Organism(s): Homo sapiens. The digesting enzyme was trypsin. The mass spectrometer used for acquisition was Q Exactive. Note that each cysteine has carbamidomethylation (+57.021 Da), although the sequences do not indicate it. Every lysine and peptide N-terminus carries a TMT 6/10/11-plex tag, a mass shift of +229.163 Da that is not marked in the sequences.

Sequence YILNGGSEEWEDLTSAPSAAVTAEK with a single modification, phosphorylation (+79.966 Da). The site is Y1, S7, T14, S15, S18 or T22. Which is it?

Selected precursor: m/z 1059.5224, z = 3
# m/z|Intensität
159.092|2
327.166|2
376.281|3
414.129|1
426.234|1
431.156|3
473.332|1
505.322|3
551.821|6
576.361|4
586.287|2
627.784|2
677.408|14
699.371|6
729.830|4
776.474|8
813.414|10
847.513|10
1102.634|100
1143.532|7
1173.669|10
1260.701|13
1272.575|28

For b2 at 586.287, b3 at 699.371 and b4 at 813.414, Y1 gives a match and placement on S7 gives none. The signal assigned to b4 at 813.414, b8 at 1143.532 and b9 at 1272.575 is compatible with Y1 and not with T14. Y1, not S15, is consistent with b4 at 813.414, y11 at 1260.701 and b9 at 1272.575. Site: Y1. Peptide: Y(+79.97)ILNGGSEEWEDLTSAPSAAVTAEK.

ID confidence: 0.99
Ion assignments: 159.092: imm(W); 327.166: internal-APSA; 376.281: y1; 426.234: internal-PSAAV; 431.156: internal-WED; 505.322: y2; 551.821: y9²⁺; 576.361: y3; 586.287: b2; 677.408: y4; 699.371: b3; 776.474: y5; 813.414: b4; 847.513: y6; 1102.634: y9; 1143.532: b8; 1173.669: y10; 1260.701: y11; 1272.575: b9